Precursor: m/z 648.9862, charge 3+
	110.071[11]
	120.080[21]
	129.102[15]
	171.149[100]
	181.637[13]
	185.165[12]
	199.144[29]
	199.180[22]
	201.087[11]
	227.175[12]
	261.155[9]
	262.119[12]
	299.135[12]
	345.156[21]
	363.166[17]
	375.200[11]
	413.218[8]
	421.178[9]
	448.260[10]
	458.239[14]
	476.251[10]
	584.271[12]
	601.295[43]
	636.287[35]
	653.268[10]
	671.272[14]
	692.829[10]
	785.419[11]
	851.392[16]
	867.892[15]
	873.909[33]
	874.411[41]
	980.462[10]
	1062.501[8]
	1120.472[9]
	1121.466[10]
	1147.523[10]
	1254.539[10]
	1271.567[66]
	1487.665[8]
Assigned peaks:
- immonium H, 110.071
- immonium F, 120.080
- y1-18, 129.102
- a2, 171.149
- b2, 199.144
- y2, 261.155
- internal GGF, 262.119
- internal GGFT, 363.166
- y3, 375.200
- y5-17, 584.271
- y5, 601.295
- y11^2, 636.287
- y12^2, 692.829
- y7, 851.392
- y16^2, 873.909
- y16^2 isotope, 874.411
- y11-17, 1254.539
- y11, 1271.567
Rank 1: VVGGFTLPGHESYPENNK - 90%
Formula: C87H129N23O28; Theoretical neutral mass: 1943.9377 Da; Matched intensity: 65%; Neutral mass: 1943.937 Da; Order not shown by the fragments: G3-T6, P8-E11, S12-Y13, P14-E15, N17-K18

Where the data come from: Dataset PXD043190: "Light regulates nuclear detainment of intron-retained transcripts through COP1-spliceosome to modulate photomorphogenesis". Organism(s): Arabidopsis thaliana. Experimental condition: genotype: DCS3 overexpression (HA tag); treatment: immunoprecipitation bait DCS3 (HA tag). Proteins were subjected to digestion with trypsin. These are HCD spectra acquired on Orbitrap Fusion.